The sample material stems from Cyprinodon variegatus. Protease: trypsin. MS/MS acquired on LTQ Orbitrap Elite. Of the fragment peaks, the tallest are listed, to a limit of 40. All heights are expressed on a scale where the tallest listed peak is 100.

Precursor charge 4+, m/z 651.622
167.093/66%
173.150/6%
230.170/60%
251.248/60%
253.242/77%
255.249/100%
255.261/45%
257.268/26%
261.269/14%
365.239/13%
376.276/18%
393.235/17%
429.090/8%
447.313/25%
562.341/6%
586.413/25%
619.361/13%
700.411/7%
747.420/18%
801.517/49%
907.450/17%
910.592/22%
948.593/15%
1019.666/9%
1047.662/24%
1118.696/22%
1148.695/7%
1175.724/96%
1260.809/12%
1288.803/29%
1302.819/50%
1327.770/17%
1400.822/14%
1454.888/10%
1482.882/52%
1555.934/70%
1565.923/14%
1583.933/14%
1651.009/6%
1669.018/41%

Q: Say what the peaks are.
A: 230.17: whole tag; 376.28: y(1); 447.31: y(2); 562.34: y(3); 619.36: y(4); 747.42: y(6); 801.52: b(3); 907.45: y(7); 948.59: b(4); 1019.67: a(5); 1047.66: b(5); 1118.70: b(6); 1175.72: b(7); 1260.81: a(8); 1288.80: b(8); 1454.89: a(9); 1482.88: b(9); 1555.93: a(10); 1565.92: b(10)-H2O; 1583.93: b(10)

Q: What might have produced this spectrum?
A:
* [+229.1629]-K[+229.1629]VDFVAGLH[+57.0215]TIC[+57.0215]GAGDAK[+229.1629] - 90%

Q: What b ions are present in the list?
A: b3, b4, b5, b6, b7, b8, b9 and b10.

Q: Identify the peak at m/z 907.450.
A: m/z 907.450 represents y(7), namely the last 7 residues (CGAGDAK), charge 1+.